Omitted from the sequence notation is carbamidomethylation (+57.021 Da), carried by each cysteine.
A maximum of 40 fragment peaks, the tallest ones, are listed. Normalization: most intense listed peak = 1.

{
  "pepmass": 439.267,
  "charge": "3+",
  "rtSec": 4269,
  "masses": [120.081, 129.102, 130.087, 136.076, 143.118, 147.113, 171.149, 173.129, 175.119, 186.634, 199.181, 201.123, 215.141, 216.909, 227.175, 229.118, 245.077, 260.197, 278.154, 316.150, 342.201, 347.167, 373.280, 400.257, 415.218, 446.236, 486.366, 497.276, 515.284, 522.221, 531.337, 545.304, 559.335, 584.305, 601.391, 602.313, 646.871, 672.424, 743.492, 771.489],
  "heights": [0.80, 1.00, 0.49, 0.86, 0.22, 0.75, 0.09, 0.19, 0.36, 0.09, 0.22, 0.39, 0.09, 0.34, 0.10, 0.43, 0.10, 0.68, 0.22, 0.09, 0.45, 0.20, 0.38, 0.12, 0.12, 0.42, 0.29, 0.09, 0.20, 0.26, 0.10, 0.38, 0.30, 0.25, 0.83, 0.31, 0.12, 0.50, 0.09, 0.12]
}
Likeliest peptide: KTGIDSLDLIIK
Probability: 99%
Modified residues: none
Chemical formula: C59H106N14O19
Theoretical neutral mass: 1314.7759 Da
Matched intensity: 45%
Source protein: TetR/AcrR family transcriptional regulator (IGS65_008345, A0AAX1K1R3)
Protein positions: 192-203
Neutral mass: 1314.779 Da
Stretches of unproven order: K1-I4
Assigned peaks: y1 (147.113); y2 (260.197); y3 (373.280); y4 (486.366); y5 (601.391); b4 (400.257); b5 (515.284); b6 (602.313); y1-H2O (129.102); y1-NH3 (130.087); b5-H2O (497.276); b6-H2O (584.305); internal IDS (316.150); internal LDL (342.201)
Probably mixed in: LRFAALVVVGDR (3+), giving y1 (175.119); y3 (347.167); y4 (446.236); y5 (545.304); b5 (559.335); b6 (672.424); b7 (771.489)

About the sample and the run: Source species: Streptococcus mutans serotype C. The sample: material: cytoplasmic membrane; medium: Terleckyj defined medium; genotype: srtA deletion. Digestion was done with trypsin. What were the spectra measured on? Q Exactive HF.